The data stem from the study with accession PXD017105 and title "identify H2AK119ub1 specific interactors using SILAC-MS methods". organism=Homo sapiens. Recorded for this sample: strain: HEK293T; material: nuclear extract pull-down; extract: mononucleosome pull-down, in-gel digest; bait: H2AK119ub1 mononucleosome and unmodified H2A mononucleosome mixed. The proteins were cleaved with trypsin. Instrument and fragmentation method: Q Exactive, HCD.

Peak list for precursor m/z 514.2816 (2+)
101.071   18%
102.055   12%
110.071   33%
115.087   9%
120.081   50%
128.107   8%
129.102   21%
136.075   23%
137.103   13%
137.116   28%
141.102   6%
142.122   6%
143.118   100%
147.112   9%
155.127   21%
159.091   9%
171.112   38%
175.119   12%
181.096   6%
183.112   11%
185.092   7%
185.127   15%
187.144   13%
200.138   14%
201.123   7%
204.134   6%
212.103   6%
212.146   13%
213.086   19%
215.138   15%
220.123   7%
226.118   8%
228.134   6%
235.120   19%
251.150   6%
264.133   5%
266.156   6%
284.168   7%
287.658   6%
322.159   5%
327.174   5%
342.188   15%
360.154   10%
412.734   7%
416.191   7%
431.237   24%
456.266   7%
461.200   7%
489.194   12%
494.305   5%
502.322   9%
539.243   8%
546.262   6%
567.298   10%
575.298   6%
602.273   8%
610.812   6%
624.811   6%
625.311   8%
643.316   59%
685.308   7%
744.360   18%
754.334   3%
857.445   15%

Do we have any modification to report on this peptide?
Yes, this peptide carries a heavy SILAC label on K9.

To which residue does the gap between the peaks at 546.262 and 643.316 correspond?
Observed 97.054, residue mass 97.053, matched to proline (P).

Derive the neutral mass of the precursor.
The expression (m/z − 1.00728) × 2 evaluates to 1026.549 Da.

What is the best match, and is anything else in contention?
AVITPDFEK[Label:13C(6)15N(2)] 99%

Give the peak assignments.
mz,ion
102.06,imm. E
120.08,imm. F
137.12,y1-H2O
143.12,a2
155.13,y1
171.11,b2
185.09,internal PD-CO
187.14,internal IT-CO
213.09,internal PD
215.14,internal IT
266.16,y2-H2O
284.17,y2
322.16,y5++
360.15,internal PDF
431.24,y3
461.20,internal TPDF
489.19,internal PDFE
546.26,y4
625.31,y5-H2O
643.32,y5
744.36,y6
857.45,y7

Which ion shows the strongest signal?
At m/z 143.118: a2, corresponding to the first 2 residues (AV), charge 1+, minus CO.

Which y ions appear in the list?
y1, y2, y3, y4, y5, y6 and y7.

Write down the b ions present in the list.
b2.